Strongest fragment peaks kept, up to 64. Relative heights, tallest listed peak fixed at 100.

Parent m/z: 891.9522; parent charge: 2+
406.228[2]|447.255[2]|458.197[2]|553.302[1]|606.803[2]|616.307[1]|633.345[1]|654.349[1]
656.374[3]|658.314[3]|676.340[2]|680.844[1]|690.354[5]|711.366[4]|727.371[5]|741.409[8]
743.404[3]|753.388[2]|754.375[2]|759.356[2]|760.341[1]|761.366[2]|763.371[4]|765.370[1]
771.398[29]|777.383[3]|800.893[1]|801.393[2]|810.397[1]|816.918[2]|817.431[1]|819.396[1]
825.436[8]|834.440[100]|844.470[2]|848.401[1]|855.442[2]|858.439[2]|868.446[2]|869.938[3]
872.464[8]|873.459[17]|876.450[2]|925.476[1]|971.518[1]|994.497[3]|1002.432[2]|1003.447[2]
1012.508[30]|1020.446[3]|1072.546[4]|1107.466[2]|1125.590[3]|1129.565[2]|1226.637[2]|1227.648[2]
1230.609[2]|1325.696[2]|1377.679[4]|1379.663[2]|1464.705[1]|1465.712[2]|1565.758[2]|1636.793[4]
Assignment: DGERVTLPGFGTFSTAK (99%)
Molecular formula: C79H123N21O26
Cleavages seen: 15 of 16
Observed mass: 1781.890 Da
Order not fixed by the main ion series: G2-E3
Assigned peaks:
| m/z | ion |
|---|---|
| 406.228 | y4 |
| 458.197 | b4 |
| 553.302 | y5 |
| 606.803 | b12-H2O²⁺ |
| 654.349 | y6 |
| 658.314 | b6 |
| 711.366 | y7 |
| 741.409 | y14²⁺ |
| 743.404 | a7 |
| 753.388 | b7-H2O |
| 754.375 | b7-NH3 |
| 771.398 | b7 |
| 810.397 | b16-NH3²⁺ |
| 825.436 | y16-H2O²⁺ |
| 834.440 | y16²⁺ |
| 858.439 | y8 |
| 868.446 | b8 |
| 925.476 | b9 |
| 994.497 | y10-H2O |
| 1012.508 | y10 |
| 1072.546 | b10 |
| 1125.590 | y11 |
| 1129.565 | b11 |
| 1226.637 | y12 |
| 1227.648 | y12 M+1 |
| 1230.609 | b12 |
| 1325.696 | y13 |
| 1377.679 | b13 |
| 1464.705 | b14 |
| 1465.712 | b14 M+1 |
| 1565.758 | b15 |
| 1636.793 | b16 |

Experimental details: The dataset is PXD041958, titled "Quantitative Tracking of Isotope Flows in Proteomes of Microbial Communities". The sample: organism: acid mine drainage microbial community; material: biofilm; time: time point 0; setting: laboratory bioreactor, 40 °C, aerobic. Protease: trypsin. Setup: LTQ Orbitrap Velos, CID.